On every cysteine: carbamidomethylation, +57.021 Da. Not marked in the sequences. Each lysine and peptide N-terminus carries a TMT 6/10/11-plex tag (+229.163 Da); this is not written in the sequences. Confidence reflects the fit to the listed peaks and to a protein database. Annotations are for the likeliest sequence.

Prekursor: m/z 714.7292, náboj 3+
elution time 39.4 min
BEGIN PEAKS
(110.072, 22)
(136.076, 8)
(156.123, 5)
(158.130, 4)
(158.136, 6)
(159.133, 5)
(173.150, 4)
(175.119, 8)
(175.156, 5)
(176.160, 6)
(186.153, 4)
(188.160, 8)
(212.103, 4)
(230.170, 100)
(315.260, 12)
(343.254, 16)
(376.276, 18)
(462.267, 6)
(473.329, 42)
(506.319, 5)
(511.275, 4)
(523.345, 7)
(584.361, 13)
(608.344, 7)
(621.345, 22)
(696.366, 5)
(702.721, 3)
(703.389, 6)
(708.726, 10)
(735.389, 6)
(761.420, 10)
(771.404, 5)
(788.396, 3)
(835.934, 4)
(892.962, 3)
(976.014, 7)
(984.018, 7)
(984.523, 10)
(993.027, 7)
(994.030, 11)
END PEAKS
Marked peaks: 376.276 = y1 +K; 473.329 = y2 +P; 761.420 = y9++; 343.254 = b1 +I; 506.319 = b2 +Y; 621.345 = b3 +D; 735.389 = b8++; 584.361 = y3-H2O; 696.366 = y8-NH3++; 315.260 = a1; 708.726 = precursor-H2O+++; 136.076 = immonium Y; 230.170 = intact tag
Leading candidate: IYDLNKPEAEPK plus a calcium ion in place of two protons (+37.947 Da), site not determined (probable, 90%)
Source protein: Serine-threonine kinase receptor-associated protein (Strap, Q9Z1Z2) | Residues: 126-137 | Precursor neutral mass: 2141.166 Da

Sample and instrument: Taxonomy: Mus musculus. Recorded for this sample: strain: C57BL/6 background; material: tibialis anterior muscle; health: mixed: healthy and Duchenne muscular dystrophy models; multiplexed genotypes: wild type, mdx, mdx52 (3 mice each); fraction: IEF fraction 66. The sample was digested using trypsin. Run on Q Exactive, fragmented with HCD.